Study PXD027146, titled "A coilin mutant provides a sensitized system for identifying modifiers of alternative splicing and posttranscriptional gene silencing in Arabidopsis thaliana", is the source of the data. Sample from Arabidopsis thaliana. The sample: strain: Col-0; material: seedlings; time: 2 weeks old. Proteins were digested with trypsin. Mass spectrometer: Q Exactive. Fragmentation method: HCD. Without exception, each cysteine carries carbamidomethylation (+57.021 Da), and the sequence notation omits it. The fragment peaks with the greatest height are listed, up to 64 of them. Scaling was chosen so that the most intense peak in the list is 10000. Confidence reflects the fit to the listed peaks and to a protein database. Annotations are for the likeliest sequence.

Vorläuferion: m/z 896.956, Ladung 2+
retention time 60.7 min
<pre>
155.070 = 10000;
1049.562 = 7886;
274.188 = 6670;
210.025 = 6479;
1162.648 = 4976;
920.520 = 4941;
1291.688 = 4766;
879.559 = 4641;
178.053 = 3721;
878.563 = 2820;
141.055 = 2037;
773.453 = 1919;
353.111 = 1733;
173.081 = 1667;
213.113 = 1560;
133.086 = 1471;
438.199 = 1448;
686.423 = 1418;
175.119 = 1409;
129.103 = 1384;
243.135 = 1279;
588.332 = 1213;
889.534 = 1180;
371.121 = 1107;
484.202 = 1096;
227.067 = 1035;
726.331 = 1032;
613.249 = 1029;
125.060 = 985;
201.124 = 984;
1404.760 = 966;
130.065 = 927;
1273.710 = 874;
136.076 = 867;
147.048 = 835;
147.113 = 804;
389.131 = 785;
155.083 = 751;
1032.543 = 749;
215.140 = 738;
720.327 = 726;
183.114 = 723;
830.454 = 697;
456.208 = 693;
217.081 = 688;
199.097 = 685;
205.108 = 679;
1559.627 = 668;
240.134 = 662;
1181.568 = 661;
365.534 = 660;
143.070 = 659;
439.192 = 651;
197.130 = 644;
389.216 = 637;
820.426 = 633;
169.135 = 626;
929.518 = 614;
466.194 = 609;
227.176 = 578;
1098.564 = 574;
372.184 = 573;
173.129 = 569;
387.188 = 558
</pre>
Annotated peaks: internal SL-CO = 173.129; y1 = 175.119; internal SL-H2O = 183.114; internal SL = 201.124; internal LE-CO = 215.140; a2 = 217.081; b2-H2O = 227.067; internal LL = 227.176; internal LE = 243.135; y2 = 274.188; b4-H2O = 371.121; y3-NH3 = 372.184; internal GSLE = 387.188; b4 = 389.131; y3 = 389.216; b5-H2O = 484.202; b6-H2O = 613.249; y6 = 686.423; b7-H2O = 726.331; y7 = 773.453; y8 = 920.520; y9-NH3 = 1032.543; y9 = 1049.562; y10 = 1162.648; y11 = 1291.688
Peptide matches: {"EDGSLEIEFSALLDVR": "90%"}
PTMs: none | Elemental formula: C78H125N19O29 | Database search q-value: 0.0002 | Measured neutral mass: 1791.897 Da | Order taken from the database: E1-S4, A11-L13